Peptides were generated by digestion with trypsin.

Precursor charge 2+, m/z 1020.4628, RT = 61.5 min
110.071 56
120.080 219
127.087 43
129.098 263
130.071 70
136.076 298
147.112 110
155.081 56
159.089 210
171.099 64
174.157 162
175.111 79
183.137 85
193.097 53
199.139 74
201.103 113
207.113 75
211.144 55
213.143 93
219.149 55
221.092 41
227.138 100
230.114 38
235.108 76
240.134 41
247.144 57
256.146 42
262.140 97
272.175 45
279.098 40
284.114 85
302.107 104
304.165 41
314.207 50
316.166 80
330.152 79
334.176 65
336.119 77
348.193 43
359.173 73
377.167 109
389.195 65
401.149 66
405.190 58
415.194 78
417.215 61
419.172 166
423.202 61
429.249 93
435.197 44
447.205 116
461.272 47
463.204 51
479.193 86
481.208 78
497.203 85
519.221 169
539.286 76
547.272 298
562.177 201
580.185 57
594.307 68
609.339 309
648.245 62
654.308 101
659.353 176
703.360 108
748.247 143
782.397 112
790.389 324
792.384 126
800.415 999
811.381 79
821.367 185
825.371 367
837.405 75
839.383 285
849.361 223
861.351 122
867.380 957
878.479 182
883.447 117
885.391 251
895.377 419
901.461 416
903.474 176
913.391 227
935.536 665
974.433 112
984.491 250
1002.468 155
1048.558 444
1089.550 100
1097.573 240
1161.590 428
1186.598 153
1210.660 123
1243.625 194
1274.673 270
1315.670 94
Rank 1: EDGYDWLIM(ox)TPGVGLDDK - 0.90
Modifications: oxidation on M9; Molecular formula: C90H134N20O32S; Monoisotopic mass: 2038.9194 Da; Mass error: -4.1 ppm; Intensity explained: 29%; Observed mass: 2038.911 Da
Explained peaks: 136.076 = Imm-Y, 147.112 = y1, 159.089 = Imm-W, 262.140 = y2, 336.119 = DGY internal, 377.167 = y3, 539.286 = PGVGLD internal, 547.272 = y5, 562.177 = b5-H2O, 580.185 = b5, 703.360 = y7, 748.247 = b6-H2O, 782.397 = y8-H2O, 800.415 = y8, 861.351 = b7-H2O, 883.447 = y9-H2O, 901.461 = y9, 974.433 = b8-H2O, 1161.590 = y11, 1210.660 = y12-CH4SO, 1274.673 = y12